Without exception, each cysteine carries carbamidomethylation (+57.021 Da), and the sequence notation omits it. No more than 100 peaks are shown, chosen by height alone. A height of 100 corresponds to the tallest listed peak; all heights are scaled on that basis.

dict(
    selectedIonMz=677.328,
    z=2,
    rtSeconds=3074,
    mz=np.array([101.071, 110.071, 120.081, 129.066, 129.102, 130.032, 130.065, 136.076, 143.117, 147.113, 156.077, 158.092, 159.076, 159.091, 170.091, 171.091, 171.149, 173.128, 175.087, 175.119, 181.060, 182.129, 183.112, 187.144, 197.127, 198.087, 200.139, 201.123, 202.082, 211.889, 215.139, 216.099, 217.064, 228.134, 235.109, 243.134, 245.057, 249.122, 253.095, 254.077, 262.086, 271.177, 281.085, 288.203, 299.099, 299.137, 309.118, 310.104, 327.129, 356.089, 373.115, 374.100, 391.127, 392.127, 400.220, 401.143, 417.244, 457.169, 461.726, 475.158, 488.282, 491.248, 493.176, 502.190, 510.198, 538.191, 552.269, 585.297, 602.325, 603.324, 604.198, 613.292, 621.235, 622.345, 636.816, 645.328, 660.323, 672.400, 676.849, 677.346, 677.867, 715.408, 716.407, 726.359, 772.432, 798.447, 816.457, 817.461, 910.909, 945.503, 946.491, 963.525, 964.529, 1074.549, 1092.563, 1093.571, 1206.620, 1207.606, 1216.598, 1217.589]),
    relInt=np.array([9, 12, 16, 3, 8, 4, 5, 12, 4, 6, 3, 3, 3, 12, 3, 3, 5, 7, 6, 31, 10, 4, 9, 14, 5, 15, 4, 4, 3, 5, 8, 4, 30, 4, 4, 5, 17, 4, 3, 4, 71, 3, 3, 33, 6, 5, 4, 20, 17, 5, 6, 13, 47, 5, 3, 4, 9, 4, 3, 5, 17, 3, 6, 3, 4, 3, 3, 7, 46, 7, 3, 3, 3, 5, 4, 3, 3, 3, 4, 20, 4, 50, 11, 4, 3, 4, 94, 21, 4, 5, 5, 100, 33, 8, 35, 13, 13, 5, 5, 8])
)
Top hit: unidentified

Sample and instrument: Enzyme used for proteolysis: trypsin.